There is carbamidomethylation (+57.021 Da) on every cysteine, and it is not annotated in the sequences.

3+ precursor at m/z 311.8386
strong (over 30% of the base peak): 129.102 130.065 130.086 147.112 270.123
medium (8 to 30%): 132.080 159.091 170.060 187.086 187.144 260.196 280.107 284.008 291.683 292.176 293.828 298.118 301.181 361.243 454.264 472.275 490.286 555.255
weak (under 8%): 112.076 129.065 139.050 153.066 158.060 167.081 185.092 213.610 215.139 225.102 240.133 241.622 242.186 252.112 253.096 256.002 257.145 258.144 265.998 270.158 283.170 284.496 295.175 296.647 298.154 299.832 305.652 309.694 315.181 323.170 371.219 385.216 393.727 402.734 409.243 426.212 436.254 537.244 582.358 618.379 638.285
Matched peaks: 147.112 (y1+ +K); 260.196 (y2+ +L); 361.243 (y3+ +T); 490.286 (y4+ +E); 618.379 (y5+ +K); 309.694 (y5++); 402.734 (y6++ +W); 129.102 (y1-H2O+); 130.086 (y1-NH3+); 242.186 (y2-H2O+); 472.275 (y4-H2O+); 301.181 (y5-NH3++); 393.727 (y6-H2O++); 298.118 (b2-H2O+); 426.212 (b3-H2O+); 213.610 (b3-H2O++); 555.255 (b4-H2O+); 159.091 (immonium W)
Peptide matches:
* EWKETLK, probability 99%
Mods: none
Chemical formula: C43H68N10O13
Calculated mass: 932.4967 Da
Share of listed intensity explained: 49%
Protein: Nicotinamide/nicotinic acid mononucleotide adenylyltransferase 1 (NMNAT1, Q9HAN9)
Taxon: Homo sapiens

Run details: Sample source (organism): Homo sapiens. Proteolytic enzyme: trypsin. For these spectra the fragmentation method was HCD.